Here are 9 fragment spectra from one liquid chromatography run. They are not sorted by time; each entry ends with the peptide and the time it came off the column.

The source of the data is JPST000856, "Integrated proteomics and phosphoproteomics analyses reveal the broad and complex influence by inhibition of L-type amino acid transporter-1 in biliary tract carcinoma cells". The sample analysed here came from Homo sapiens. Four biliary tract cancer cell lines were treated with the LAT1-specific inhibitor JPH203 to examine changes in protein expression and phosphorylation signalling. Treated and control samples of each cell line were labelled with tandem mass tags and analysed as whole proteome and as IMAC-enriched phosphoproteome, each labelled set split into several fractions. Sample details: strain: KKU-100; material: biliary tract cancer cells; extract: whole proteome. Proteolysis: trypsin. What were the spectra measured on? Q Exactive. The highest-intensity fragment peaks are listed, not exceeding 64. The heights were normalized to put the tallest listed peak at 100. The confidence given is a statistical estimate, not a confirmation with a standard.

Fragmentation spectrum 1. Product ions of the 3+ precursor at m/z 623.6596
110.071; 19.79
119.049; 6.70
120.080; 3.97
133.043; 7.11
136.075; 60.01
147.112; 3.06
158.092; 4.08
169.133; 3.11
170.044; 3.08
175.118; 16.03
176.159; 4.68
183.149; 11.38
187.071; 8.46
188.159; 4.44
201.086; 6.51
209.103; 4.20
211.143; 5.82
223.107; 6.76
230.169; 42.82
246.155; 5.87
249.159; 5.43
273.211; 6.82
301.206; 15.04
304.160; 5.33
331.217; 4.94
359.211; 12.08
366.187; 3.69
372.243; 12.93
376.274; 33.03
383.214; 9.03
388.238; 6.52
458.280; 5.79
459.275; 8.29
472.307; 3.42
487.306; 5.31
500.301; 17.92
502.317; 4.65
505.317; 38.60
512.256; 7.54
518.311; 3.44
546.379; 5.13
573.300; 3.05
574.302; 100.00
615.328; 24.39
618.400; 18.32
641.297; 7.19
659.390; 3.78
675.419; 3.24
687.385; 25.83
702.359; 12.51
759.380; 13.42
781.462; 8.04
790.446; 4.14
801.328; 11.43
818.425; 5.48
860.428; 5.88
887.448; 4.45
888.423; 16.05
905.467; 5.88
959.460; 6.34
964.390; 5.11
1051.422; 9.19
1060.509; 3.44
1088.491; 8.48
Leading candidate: (tmt)-AAQN(deam)SGEAEYIEK(tmt)
P(correct): 99%
Fragment matches: 136.075 imm(Y); 187.071 int. GE; 201.086 int. EA; 230.169 intact tag; 273.211 a1+; 301.206 b1+; 372.243 b2+; 376.274 y1+; 472.307 a3+; 487.306 y2-H2O+; 500.301 b3+; 505.317 y2+; 615.328 b4+; 618.400 y3+; 702.359 b5+; 759.380 b6+; 781.462 y4+; 860.428 a7+; 888.423 b7+; 959.460 b8+
Recorded at 73.9 min

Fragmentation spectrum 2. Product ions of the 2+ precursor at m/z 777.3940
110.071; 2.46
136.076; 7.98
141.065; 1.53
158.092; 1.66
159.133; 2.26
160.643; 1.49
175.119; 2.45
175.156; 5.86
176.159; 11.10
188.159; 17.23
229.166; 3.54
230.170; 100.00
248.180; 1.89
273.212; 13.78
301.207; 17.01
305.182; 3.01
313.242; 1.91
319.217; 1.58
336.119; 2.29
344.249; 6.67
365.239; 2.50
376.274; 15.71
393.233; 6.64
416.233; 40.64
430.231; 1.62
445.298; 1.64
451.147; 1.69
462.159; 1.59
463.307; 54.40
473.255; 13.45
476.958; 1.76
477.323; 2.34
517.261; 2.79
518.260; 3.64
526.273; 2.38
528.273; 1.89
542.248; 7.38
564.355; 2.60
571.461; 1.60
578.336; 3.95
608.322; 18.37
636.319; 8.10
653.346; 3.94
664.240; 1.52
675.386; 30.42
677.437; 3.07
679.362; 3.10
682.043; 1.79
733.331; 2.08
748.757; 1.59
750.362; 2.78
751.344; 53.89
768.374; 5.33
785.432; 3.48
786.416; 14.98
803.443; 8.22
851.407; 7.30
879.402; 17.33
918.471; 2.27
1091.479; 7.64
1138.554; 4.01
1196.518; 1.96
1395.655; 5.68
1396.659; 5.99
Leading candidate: (tmt)-ADGYN(deam)QPDSK(tmt)
P(correct): 99%
Fragment matches: 136.076 imm(Y); 230.170 intact tag; 273.212 a1+; 301.207 b1+; 336.119 int. DGY; 376.274 y1+; 416.233 b2+; 445.298 y2-H2O+; 451.147 int. DGYN(deam); 463.307 y2+; 473.255 b3+; 578.336 y3+; 608.322 a4+; 636.319 b4+; 675.386 y4+; 733.331 b5-H2O+; 751.344 b5+; 785.432 y5-H2O+; 786.416 y5-NH3+; 803.443 y5+; 851.407 a6+; 879.402 b6+; 918.471 y6+; 1091.479 b8+; 1138.554 y8+
Recorded at 55.0 min

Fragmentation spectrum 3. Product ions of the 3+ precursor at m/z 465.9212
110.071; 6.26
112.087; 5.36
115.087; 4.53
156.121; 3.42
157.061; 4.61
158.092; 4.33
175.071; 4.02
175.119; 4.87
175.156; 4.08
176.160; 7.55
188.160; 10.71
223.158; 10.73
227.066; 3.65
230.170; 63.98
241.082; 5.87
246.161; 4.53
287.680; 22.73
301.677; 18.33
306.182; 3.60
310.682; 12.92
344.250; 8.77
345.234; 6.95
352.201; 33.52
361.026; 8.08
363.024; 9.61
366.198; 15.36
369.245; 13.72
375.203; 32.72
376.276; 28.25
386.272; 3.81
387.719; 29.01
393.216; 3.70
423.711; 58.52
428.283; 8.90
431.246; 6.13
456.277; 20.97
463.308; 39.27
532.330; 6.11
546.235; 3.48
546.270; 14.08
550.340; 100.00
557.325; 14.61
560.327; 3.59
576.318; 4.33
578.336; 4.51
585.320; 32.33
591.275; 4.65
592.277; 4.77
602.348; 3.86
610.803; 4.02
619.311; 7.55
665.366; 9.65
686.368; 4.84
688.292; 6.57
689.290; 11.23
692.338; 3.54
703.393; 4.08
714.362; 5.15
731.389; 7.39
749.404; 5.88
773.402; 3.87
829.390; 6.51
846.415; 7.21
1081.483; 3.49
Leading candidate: (tmt)-RSEEN(deam)SSK(tmt)
P(correct): 99%
Fragment matches: 112.087 imm(R-NH3); 157.061 int. SS-H2O; 175.071 int. SS; 230.170 intact tag; 301.677 b3++; 366.198 b4++; 376.276 y1+; 386.272 b1+; 423.711 b5++; 456.277 b2-NH3+; 463.308 y2+; 532.330 y3-H2O+; 550.340 y3+; 585.320 b3-NH3+; 602.348 b3+; 665.366 y4+; 703.393 a4+; 714.362 b4-NH3+; 731.389 b4+; 829.390 b5-NH3+; 846.415 b5+
Recorded at 31.1 min

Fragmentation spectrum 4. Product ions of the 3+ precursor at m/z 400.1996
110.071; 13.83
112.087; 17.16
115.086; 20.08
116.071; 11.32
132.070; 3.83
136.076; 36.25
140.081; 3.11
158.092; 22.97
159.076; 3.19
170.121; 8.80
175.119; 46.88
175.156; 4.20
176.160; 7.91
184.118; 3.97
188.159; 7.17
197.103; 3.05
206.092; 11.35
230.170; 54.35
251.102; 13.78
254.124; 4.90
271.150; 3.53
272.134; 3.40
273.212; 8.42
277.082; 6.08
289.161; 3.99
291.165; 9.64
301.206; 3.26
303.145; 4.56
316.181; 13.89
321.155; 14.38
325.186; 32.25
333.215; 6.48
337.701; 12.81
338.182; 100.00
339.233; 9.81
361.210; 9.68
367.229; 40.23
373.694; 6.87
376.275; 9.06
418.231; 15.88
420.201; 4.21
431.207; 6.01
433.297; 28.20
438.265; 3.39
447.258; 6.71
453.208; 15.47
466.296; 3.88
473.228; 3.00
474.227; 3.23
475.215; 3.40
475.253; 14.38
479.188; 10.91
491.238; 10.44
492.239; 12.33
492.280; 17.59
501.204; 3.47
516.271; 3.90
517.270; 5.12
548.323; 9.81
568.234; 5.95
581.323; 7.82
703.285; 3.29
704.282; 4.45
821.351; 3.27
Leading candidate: (tmt)-MGGRN(deam)DYR
P(correct): 99%
Fragment matches: 112.087 imm(R-NH3); 136.076 imm(Y); 158.092 y1-NH3+; 175.119 y1+; 230.170 intact tag; 271.150 int. GGR; 272.134 int. RN(deam); 316.181 b4++; 321.155 y2-NH3+; 333.215 a1+; 338.182 y2+; 361.210 b1+; 373.694 b5++; 418.231 b2+; 431.207 b6++; 447.258 a3+; 453.208 y3+; 475.253 b3+; 568.234 y4+; 821.351 y7-NH3+
Recorded at 38.2 min

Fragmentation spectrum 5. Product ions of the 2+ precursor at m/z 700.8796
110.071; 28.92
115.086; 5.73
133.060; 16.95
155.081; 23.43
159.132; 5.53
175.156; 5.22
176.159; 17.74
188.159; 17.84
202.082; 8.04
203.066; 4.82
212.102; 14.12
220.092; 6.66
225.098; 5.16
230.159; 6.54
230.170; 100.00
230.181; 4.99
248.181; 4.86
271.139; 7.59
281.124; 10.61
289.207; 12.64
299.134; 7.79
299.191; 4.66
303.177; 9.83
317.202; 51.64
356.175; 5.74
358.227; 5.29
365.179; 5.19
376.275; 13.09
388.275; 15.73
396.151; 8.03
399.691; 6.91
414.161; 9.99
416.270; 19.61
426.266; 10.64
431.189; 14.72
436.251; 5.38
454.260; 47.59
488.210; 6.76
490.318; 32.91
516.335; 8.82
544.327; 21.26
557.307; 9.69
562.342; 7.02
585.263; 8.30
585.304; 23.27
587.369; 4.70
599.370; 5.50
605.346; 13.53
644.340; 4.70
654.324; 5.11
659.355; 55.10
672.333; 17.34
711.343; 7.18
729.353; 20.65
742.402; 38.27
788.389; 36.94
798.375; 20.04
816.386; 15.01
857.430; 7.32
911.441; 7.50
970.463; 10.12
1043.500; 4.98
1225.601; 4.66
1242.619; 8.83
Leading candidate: (tmt)-SVQN(deam)HN(deam)NK(tmt)
P(correct): 99%
Fragment matches: 110.071 imm(H); 230.170 intact tag; 289.207 a1+; 317.202 b1+; 376.275 y1+; 388.275 a2+; 416.270 b2+; 490.318 y2+; 516.335 a3+; 544.327 b3+; 605.346 y3+; 659.355 b4+; 742.402 y4+; 857.430 y5+; 911.441 b6+
Recorded at 36.2 min

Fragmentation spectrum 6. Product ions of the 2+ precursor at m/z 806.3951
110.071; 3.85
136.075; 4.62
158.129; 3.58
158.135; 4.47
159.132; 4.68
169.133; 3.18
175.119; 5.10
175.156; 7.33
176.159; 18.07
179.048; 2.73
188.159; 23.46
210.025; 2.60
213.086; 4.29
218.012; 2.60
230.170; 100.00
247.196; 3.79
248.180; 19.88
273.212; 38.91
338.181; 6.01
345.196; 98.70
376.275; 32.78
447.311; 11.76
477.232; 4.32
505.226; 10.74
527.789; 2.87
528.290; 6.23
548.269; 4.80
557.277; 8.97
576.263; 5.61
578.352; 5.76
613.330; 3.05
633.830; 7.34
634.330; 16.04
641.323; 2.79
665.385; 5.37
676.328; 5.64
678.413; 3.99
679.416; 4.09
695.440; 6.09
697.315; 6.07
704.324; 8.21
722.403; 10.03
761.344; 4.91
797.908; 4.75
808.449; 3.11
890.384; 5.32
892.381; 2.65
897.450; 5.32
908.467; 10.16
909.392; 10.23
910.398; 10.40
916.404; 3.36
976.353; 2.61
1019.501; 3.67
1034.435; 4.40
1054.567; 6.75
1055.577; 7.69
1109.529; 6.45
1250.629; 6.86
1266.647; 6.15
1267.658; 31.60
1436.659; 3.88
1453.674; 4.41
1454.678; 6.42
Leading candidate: (tmt)-N(deam)C(cam)AQGEGSMAK(tmt)
P(correct): 99%
Fragment matches: 230.170 intact tag; 345.196 b1+; 376.275 y1+; 447.311 y2+; 477.232 a2+; 505.226 b2+; 548.269 a3+; 576.263 b3+; 578.352 y3+; 665.385 y4+; 676.328 a4+; 704.324 b4+; 722.403 y5+; 761.344 b5+; 890.384 b6+; 908.467 y7+; 1019.501 y8-NH3+; 1034.435 b8+
Recorded at 52.8 min

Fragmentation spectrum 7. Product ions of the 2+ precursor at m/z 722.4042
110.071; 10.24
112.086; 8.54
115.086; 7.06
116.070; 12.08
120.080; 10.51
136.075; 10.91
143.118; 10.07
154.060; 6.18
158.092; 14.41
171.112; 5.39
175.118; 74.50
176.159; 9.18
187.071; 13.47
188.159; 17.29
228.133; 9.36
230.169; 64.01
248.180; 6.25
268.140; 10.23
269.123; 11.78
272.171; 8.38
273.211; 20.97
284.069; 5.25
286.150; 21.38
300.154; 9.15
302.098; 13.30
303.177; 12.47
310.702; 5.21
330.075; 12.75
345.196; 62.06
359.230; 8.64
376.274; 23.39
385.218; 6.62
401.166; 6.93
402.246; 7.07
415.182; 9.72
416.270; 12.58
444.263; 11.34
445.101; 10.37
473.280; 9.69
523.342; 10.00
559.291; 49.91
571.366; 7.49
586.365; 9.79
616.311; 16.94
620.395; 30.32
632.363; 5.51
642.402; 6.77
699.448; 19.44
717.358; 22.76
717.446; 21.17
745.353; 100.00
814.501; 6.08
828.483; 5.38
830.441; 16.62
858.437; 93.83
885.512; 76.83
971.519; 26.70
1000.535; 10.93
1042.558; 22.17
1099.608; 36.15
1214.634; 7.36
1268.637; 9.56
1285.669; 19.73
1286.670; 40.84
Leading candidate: (tmt)-DVN(deam)GELIAVQR
P(correct): 99%
Fragment matches: 112.086 imm(R-NH3); 143.118 int. AV-CO; 158.092 y1-NH3+; 171.112 int. AV; 175.118 y1+; 187.071 int. GE; 228.133 int. VQ; 230.169 intact tag; 286.150 y2-NH3+; 300.154 int. GEL; 302.098 int. N(deam)GE; 303.177 y2+; 345.196 b1+; 385.218 y3-NH3+; 401.166 int. VN(deam)GE; 402.246 y3+; 415.182 int. N(deam)GEL; 416.270 a2+; 444.263 b2+; 473.280 y4+; 559.291 b3+; 586.365 y5+; 616.311 b4+; 699.448 y6+; 717.358 a5+; 745.353 b5+; 828.483 y7+; 830.441 a6+; 858.437 b6+; 885.512 y8+; 971.519 b7+; 1000.535 y9+; 1042.558 b8+; 1099.608 y10+
Recorded at 83.8 min

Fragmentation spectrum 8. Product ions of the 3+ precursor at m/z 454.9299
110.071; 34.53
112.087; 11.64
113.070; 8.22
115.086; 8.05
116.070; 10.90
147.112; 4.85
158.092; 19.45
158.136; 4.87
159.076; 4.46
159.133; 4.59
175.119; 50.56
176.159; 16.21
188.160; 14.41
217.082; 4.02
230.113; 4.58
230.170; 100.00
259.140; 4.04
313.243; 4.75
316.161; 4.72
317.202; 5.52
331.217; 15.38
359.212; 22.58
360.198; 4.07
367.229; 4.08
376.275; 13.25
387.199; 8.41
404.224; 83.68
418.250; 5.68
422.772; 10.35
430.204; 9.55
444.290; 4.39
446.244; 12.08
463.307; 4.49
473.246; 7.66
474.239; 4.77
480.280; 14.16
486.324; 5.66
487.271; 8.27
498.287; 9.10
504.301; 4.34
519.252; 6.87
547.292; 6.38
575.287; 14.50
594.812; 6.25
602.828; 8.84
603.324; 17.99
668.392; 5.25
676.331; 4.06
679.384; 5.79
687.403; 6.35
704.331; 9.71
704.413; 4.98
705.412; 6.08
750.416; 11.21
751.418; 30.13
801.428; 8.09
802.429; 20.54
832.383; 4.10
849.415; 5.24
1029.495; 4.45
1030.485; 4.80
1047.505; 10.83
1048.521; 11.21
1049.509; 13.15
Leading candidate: (tmt)-EQK(tmt)N(deam)AGTR
P(correct): 99%
Fragment matches: 112.087 imm(R-NH3); 158.092 y1-NH3+; 175.119 y1+; 230.113 int. AGT; 230.170 intact tag; 259.140 y2-NH3+; 316.161 y3-NH3+; 331.217 a1+; 359.212 b1+; 387.199 y4-NH3+; 404.224 y4+; 422.772 b3++; 480.280 b4++; 487.271 b2+; 519.252 y5+
Recorded at 33.5 min

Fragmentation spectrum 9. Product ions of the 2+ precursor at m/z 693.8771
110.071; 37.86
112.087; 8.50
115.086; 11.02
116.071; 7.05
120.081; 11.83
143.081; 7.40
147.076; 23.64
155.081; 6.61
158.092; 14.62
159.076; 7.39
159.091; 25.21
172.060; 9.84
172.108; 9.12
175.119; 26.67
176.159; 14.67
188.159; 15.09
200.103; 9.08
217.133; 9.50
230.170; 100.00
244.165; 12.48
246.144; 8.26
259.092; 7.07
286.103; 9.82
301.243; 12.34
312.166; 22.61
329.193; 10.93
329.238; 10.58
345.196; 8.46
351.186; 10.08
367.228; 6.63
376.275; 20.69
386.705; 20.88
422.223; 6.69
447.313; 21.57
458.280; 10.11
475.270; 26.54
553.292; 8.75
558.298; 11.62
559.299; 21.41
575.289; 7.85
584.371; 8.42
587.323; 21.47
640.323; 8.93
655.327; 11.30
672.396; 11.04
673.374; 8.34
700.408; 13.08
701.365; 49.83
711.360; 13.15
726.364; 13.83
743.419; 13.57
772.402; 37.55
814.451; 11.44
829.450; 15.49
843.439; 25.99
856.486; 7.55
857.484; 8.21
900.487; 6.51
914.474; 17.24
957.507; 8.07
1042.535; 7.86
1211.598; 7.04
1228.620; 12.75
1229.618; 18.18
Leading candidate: (tmt)-VEQ(deam)IEAGTPGR
P(correct): 99%
Fragment matches: 112.087 imm(R-NH3); 158.092 y1-NH3+; 175.119 y1+; 230.170 intact tag; 301.243 a1+; 312.166 y3-NH3+; 329.193 y3+; 329.238 b1+; 458.280 b2+; 558.298 y6+; 587.323 b3+; 700.408 b4+; 829.450 b5+; 900.487 b6+; 957.507 b7+
Recorded at 67.8 min